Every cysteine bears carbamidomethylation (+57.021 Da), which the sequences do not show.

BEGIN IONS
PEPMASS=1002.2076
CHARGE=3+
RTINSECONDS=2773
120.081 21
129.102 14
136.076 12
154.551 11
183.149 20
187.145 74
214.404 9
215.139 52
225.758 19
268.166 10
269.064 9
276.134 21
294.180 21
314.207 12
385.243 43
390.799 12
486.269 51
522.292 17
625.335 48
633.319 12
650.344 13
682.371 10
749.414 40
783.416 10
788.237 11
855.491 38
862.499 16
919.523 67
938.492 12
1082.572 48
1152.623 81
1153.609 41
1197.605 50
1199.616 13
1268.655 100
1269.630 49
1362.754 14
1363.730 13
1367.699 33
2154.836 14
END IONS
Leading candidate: TIVAINKDPEAPIFQVADYGLVQDLFK, probability 0.99
Molecular formula: C140H218N32O41
Monoisotopic mass: 3003.5957 Da
Matched intensity: 77%
Cleavages seen: 17 of 26
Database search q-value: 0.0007
Neutral mass: 3003.601 Da
Residues whose order the peaks leave open: T1-I2, I5-D8, P9-A11, F14-Q15, D24-L25, F26-K27
Annotated peaks: 1268.655 y11; 1152.623 b11; 187.145 a2; 919.523 y8; 215.139 b2; 486.269 int. PIFQ; 1197.605 y10; 625.335 b12(2+); 1082.572 y9; 385.243 b4; 749.414 y6; 855.491 b8; 1367.699 y12; 276.134 int. FQ; 120.081 F immonium; 294.180 y2; 522.292 y4; 862.499 y7; 129.102 y1-H2O; 1362.754 b13; 650.344 y5; 633.319 y5-NH3; 314.207 b3; 136.076 Y immonium

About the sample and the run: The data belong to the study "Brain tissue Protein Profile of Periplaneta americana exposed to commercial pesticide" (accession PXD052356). Source organism: Periplaneta americana. Proteome of brain tissue from American cockroaches killed by exposure to a commercial pesticide (Laxman Rekha) was profiled to identify proteins expressed under pesticide stress. A single pooled brain lysate from treated insects was analysed. Brain lysate in urea/thiourea buffer, TCEP/DTT reduction, trypsin digestion, desalting; EASY-nLC 1200 with PepMap C18 50 cm column, 60 min gradient; Q Exactive Plus Orbitrap, m/z 350-2000. Sample details: material: brain tissue; treatment: commercial pesticide (Laxman Rekha). Cleaved with trypsin. Fragmentation: HCD.